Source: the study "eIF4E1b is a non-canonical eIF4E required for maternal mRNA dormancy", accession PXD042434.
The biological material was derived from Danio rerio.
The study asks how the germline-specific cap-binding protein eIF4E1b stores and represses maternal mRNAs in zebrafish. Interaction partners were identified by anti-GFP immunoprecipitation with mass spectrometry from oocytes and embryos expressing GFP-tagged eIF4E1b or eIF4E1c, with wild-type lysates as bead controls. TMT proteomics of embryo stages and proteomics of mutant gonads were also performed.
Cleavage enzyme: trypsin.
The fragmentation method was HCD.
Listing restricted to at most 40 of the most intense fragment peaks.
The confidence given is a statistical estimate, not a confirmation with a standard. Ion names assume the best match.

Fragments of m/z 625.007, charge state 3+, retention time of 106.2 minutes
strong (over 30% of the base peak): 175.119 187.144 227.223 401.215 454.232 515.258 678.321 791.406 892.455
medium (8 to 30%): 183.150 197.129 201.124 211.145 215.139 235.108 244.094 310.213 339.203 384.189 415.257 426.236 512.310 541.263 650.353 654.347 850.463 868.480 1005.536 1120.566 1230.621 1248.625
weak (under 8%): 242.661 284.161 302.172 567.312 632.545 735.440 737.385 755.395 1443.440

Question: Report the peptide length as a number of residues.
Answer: The peptide is 16 residues long.

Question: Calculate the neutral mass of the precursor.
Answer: 1871.999 Da, the result of (m/z minus 1.00728) times 3.

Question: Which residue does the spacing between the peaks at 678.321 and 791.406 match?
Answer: Gap 113.085: leucine or isoleucine (L/I), residue mass 113.084.

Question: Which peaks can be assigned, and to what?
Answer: 175.119 = y1 | 401.215 = y3 | 515.258 = y4 | 678.321 = y5 | 791.406 = y6 | 892.455 = y7 | 1005.536 = y8 | 1120.566 = y9 | 1248.625 = y10 | 215.139 = b2 | 415.257 = b4 | 512.310 = b5 | 868.480 = b8 | 384.189 = y3-NH3 | 1230.621 = y10-H2O | 197.129 = b2-H2O | 310.213 = b3-H2O | 735.440 = b7-H2O | 850.463 = b8-H2O | 187.144 = a2 | 183.150 = internal PL-CO | 201.124 = internal IS | 211.145 = internal PL | 244.094 = internal QD | 284.161 = internal TIS-H2O | 302.172 = internal TIS | 339.203 = internal PLQ | 426.236 = internal SPLQ | 454.232 = internal PLQD | 567.312 = internal PLQDL

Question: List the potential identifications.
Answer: ITISPLQDLTLYNPER (0.99)

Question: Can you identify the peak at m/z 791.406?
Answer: What appears at m/z 791.406 is y6, namely the last 6 residues (LYNPER), charge 1+.